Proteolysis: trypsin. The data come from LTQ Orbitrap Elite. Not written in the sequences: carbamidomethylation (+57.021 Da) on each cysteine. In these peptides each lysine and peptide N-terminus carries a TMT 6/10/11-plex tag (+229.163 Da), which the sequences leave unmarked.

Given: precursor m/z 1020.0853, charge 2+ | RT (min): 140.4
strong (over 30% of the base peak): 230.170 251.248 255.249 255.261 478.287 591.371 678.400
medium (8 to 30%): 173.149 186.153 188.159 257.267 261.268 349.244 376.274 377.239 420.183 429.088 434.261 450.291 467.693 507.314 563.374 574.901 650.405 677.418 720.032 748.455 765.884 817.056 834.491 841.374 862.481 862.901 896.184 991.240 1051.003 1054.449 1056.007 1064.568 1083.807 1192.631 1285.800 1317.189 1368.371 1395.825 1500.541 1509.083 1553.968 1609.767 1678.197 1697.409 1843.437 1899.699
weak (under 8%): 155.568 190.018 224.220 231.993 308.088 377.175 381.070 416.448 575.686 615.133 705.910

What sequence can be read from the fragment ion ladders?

In neutral form, the 2+ precursor at m/z 1020.0853 has a mass of 2038.156 Da.

For the y series, read from the C-terminus and start from water plus a proton (19.018):
y1 376.274: +357.256 = K(+229.16)
y2 507.314: +131.040 = M
y4 677.418: +170.104 = a gap that could be A + V, or G + L/I
y5 748.455: +71.037 = A
What is left from the last y ion to MH+: 1290.71 = a stretch that the mass alone does not identify

b ions in order from the N-terminus, measured from a proton (1.007):
b1 377.239: +376.232 = F with the terminal +229.16
b2 478.287: +101.048 = T
b3 591.371: +113.084 = L/I
b4 678.400: +87.029 = S
b6 862.481: +184.081 = a gap that could be P + S
b8 1064.568: +202.087 = a gap that could be A + M, or T + T
b9 1192.631: +128.063 = Q

Between the cleavages of b 1192.631 and y 748.455, by the precursor mass: 99.08 = V

These singly charged ions give only part of the sequence: FTLS[184.081 Da][202.087 Da]QVA[170.104 Da]MK. Mass does not tell L from I, so L stands for either.

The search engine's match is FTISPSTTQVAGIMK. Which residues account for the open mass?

PS accounts for the 184.081 gap (calc. 184.085).
TT accounts for the 202.087 gap (calc. 202.095).
GI accounts for the 170.104 gap (calc. 170.106).
Total: 2038.154 Da calculated, 2038.156 Da from the precursor.

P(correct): 99%
Assignments: y1 = 376.274, y2 = 507.314, y4 = 677.418, y5 = 748.455, b1 = 377.239, b2 = 478.287, b3 = 591.371, b4 = 678.400, b6 = 862.481, b8 = 1064.568, b9 = 1192.631, a1 = 349.244, a2 = 450.291, a3 = 563.374, a4 = 650.405, a6 = 834.491, intact tag = 230.170